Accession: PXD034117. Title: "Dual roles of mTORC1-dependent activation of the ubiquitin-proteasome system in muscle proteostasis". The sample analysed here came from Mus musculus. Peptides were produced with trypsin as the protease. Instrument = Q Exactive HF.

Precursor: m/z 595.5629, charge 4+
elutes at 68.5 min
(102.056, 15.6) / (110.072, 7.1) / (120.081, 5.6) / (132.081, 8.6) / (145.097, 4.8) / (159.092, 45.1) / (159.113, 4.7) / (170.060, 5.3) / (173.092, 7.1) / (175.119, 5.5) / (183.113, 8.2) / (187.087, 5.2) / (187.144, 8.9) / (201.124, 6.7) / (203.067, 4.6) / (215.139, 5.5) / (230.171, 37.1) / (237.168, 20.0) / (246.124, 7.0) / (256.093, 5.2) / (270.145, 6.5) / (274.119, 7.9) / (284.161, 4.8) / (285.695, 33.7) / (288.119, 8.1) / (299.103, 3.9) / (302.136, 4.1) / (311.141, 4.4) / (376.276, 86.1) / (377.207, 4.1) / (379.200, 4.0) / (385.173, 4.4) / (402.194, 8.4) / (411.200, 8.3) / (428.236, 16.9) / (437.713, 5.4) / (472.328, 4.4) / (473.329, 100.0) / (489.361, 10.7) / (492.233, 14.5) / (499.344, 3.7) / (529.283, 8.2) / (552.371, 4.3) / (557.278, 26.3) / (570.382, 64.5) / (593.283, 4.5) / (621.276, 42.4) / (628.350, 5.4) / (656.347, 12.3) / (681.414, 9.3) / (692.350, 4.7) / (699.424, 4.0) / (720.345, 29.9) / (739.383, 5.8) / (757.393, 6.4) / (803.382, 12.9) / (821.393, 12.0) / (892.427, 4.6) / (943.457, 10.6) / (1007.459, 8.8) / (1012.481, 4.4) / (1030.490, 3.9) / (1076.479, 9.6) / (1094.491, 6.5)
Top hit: [+229.1629]-M[+15.9949]DEVTADSVTLSWEPPK[+229.1629] (confidence 0.99)
Mods: a TMT 6/10/11-plex tag on the N-terminus, oxidation on M1 and a TMT 6/10/11-plex tag on K17
Chemical formula: C99[13C]8H169N21[15N]2O35S
Theoretical neutral mass: 2378.2081 Da
Precursor mass error: +6.0 ppm
From protein: Titin (Ttn, A2ASS6)
Fragment annotation: 102.056 is immonium E; 145.097 is int. TA-CO; 159.092 is immonium W; 173.092 is int. TA; 183.113 is int. VT-H2O; 187.144 is int. TL-CO; 201.124 is int. VT; 203.067 is int. DS; 215.139 is int. TL; 230.171 is cleaved tag; 237.168 is y2++; 246.124 is int. SW-CO; 274.119 is int. SW; 285.695 is y3++; 288.119 is int. TAD; 302.136 is int. DSV; 376.276 is y1; 377.207 is b1; 428.236 is b2-CH4SO; 473.329 is y2; 492.233 is b2; 552.371 is y3-H2O; 557.278 is b3-CH4SO; 570.382 is y3; 593.283 is a3; 621.276 is b3; 656.347 is b4-CH4SO; 681.414 is y4-H2O; 692.350 is a4; 699.424 is y4; 720.345 is b4; 757.393 is b5-CH4SO; 803.382 is b5-H2O; 821.393 is b5; 892.427 is b6; 943.457 is b7-CH4SO; 1007.459 is b7; 1030.490 is b8-CH4SO; 1076.479 is b8-H2O; 1094.491 is b8